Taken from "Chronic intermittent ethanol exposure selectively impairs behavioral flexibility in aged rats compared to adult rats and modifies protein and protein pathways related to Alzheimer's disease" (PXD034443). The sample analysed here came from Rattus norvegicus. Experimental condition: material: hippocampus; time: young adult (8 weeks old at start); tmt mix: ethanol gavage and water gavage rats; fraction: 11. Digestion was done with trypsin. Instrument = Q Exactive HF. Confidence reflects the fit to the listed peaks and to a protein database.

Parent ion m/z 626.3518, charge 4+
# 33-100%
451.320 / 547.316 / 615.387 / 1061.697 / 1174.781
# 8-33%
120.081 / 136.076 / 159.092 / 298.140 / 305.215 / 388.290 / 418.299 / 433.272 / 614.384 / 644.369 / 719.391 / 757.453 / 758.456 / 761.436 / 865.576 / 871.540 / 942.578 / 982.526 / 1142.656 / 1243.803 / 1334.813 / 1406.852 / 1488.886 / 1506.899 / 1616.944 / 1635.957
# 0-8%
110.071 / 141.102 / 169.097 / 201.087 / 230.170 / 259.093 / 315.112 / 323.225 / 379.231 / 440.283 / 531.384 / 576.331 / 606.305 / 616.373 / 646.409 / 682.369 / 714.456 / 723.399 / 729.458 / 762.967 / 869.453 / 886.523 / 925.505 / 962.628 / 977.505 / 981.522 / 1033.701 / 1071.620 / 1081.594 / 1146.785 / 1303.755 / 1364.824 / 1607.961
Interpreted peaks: 451.320 -> y1 | 614.384 -> y2 | 433.272 -> b1 | 547.316 -> b2 | 644.369 -> b3 | 757.453 -> b4 | 616.373 -> a3 | 729.458 -> a4 | 136.076 -> immonium Y | 305.215 -> tag ion
Rank 1: (+304.21)-QNPLLAEAYSNLGNVYK(+304.21)
Certainty: 0.90
Modifications: a TMTpro tag on the N-terminus and a TMTpro tag on K17
Elemental formula: C101[13C]14H182N24[15N]4O33
Monoisotopic mass: 2501.3775 Da
Mass error: +0.2 ppm
Matched intensity: 28%
Bonds covered: 6 of 16
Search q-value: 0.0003
From protein: UDP-N-acetylglucosamine--peptide N-acetylglucosaminyltransferase 110 kDa subunit (Ogt, P56558)
Residues: 74-90
Neutral mass: 2501.378 Da
Order taken from the database: L5-V15